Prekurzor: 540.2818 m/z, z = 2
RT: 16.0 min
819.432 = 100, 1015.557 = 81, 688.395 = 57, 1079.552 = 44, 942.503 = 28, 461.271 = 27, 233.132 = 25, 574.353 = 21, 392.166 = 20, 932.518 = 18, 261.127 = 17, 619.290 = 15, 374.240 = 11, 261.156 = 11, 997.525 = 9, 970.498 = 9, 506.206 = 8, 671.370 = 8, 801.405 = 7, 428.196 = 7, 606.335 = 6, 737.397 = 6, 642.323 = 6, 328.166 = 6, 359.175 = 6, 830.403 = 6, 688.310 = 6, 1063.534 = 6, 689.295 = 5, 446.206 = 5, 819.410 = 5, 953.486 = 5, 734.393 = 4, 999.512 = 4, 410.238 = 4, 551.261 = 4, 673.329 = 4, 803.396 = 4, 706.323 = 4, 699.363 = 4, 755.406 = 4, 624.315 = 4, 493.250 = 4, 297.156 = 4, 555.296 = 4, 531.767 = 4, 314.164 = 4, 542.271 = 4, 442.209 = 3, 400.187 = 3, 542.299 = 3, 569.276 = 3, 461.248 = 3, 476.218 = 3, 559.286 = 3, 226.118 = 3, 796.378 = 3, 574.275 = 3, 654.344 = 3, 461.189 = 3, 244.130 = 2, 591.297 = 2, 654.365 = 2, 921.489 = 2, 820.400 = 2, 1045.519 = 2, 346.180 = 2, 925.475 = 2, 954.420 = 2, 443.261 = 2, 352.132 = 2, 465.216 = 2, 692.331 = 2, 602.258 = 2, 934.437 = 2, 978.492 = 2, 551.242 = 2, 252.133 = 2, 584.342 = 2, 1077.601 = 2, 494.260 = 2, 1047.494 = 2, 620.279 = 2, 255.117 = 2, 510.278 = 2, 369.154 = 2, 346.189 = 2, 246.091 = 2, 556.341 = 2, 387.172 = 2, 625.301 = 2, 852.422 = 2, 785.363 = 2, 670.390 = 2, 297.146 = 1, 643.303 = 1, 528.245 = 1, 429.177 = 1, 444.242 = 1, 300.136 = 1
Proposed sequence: M(+15.99)LMNLSINK
Confidence: toss-up
Other contenders: M(+15.99)LMNISINK (toss-up)
I/L variants: identical fragment masses.
Fragment annotation, assuming the first:
- 261.16: y2
- 374.24: y3
- 461.27: y4
- 574.35: y5
- 688.40: y6
- 819.43: y7
- 932.52: y8
- 261.13: b2
- 392.17: b3
- 506.21: b4
- 619.29: b5
- 706.32: b6
- 819.41: b7
- 244.13: y2-NH3
- 443.26: y4-H2O
- 444.24: y4-NH3
- 556.34: y5-H2O
- 670.39: y6-H2O
- 671.37: y6-NH3
- 328.17: b3-CH4SO
- 442.21: b4-CH4SO
- 555.30: b5-CH4SO
- 602.26: b5-NH3
- 642.32: b6-CH4SO
- 688.31: b6-H2O
- 689.30: b6-NH3
- 755.41: b7-CH4SO
- 801.41: b7-H2O
- 233.13: a2
- 591.30: a5
- 531.77: precursor-NH3^2
- 1079.55: precursor
- 246.09: internal MN
- 359.18: internal LMN
- 446.21: internal MNLS
Apparently also in the isolation window: M(+15.99)LSQLFGNR [z=2] - y3 346.18, b4 476.22, y4 493.25, y5 606.34, y6 734.39

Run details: Derived from Akkermansia muciniphila ATCC BAA-835. Digestion of the proteins employed trypsin. The spectra were recorded on timsTOF Pro.